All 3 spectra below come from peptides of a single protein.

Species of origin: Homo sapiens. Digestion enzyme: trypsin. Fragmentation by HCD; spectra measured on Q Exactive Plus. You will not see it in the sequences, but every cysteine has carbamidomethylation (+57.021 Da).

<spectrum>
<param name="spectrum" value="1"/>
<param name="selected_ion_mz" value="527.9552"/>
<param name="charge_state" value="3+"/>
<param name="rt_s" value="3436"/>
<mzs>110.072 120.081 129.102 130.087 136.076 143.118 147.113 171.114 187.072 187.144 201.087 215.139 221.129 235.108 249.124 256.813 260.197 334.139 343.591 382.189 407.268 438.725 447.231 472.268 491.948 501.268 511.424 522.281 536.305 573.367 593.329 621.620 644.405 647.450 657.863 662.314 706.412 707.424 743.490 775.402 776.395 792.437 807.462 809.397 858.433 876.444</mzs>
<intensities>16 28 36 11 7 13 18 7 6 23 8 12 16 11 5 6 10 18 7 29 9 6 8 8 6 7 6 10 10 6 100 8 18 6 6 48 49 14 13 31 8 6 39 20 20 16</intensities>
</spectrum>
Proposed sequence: KQFEELTLGEFLK (99%)
Ions assigned:
120.081 → b2-H2O^2
129.102 → y1-H2O
130.087 → y1-NH3
143.118 → LG-CO internal
147.113 → y1
171.114 → LG internal
187.072 → GE internal
187.144 → LT-CO internal
215.139 → LT internal
260.197 → y2
334.139 → GEF internal
407.268 → y3
438.725 → b7^2
522.281 → prec-NH3^3
536.305 → y4
593.329 → y5
662.314 → b5
706.412 → y6
775.402 → b6
807.462 → y7
858.433 → b7-H2O
876.444 → b7

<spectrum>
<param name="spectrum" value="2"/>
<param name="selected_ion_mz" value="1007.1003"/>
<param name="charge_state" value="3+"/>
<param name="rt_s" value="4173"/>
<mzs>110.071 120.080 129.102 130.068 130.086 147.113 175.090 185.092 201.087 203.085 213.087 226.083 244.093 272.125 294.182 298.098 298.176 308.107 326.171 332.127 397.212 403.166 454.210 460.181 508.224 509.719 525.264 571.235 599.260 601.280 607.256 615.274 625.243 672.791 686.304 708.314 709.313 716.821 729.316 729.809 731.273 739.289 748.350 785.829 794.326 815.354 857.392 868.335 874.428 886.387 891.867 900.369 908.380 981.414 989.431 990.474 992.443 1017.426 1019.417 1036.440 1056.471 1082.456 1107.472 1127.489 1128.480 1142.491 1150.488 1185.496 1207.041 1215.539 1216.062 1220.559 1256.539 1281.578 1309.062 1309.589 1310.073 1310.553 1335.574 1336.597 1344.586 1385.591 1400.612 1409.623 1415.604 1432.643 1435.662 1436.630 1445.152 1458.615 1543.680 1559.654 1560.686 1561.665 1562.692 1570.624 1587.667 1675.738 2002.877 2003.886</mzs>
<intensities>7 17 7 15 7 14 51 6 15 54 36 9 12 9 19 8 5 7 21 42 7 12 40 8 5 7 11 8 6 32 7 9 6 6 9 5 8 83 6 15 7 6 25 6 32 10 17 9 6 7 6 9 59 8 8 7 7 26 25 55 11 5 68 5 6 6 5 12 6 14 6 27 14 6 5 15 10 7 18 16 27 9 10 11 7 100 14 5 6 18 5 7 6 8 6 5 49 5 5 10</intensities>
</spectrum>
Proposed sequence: MAEAGFIHCPTENEPDLAQCFFCFK (99%)
Ions assigned:
110.071 → immonium H
120.080 → immonium F
129.102 → y1-H2O
130.086 → y1-NH3
147.113 → y1
175.090 → a2
185.092 → PD-CO internal
201.087 → AE internal
203.085 → b2
213.087 → PD internal
226.083 → EN-H2O internal
244.093 → EN internal
272.125 → AEA internal
294.182 → y2
298.098 → HC internal
308.107 → CF internal
326.171 → PDL internal
332.127 → b3
403.166 → b4
454.210 → y3
460.181 → b5
525.264 → PDLAQ internal
571.235 → PTENE internal
599.260 → b11-H2O^2
601.280 → y4
607.256 → b6
672.791 → b12^2
708.314 → y11-NH3^2
716.821 → y11^2
729.809 → b13^2
748.350 → y5
785.829 → b14-NH3^2
794.326 → b14^2
857.392 → b8
891.867 → b16-NH3^2
900.369 → b16^2
908.380 → y6
989.431 → a9
992.443 → b18^2
1017.426 → b9
1019.417 → y7-NH3
1036.440 → y7
1056.471 → b19^2
1107.472 → y8
1127.489 → b20-H2O^2
1150.488 → y18^2
1207.041 → y19^2
1215.539 → b11
1220.559 → y9
1309.062 → y21^2
1335.574 → y10
1344.586 → b12
1400.612 → y23-NH3^2
1415.604 → y11-NH3
1432.643 → y11
1458.615 → b13
1543.680 → y12-H2O
1559.654 → a14
1561.665 → y12
1570.624 → b14-NH3
1587.667 → b14
1675.738 → y13
2002.877 → y16
2003.886 → y16 M+1

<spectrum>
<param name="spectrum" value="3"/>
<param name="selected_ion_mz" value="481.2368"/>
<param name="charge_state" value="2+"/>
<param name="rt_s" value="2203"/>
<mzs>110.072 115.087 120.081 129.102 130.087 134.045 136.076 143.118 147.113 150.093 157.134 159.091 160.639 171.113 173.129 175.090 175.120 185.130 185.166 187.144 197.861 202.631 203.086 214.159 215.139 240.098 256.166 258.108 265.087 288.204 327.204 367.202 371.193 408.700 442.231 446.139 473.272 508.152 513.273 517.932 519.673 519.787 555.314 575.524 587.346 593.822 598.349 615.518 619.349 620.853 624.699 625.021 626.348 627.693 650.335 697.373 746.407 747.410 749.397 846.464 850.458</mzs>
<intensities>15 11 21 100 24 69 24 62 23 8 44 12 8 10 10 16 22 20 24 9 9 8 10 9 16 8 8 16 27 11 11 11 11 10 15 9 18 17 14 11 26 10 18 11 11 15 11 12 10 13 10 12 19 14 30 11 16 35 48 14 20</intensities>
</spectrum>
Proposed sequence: AIEQLAAMD (98%)
Ions assigned:
134.045 → y1
157.134 → a2
185.130 → b2
265.087 → y2
442.231 → b4
555.314 → b5
626.348 → b6

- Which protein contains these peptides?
  Baculoviral IAP repeat-containing protein 5 (BIRC5, O15392).

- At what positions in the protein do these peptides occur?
  MAEAGFIHCPTENEPDLAQCFFCFK (38-62), KQFEELTLGEFLK (91-103), AIEQLAAMD (134-142).

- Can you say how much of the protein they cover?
  They cover 33% of the protein, 47 of its 142 residues.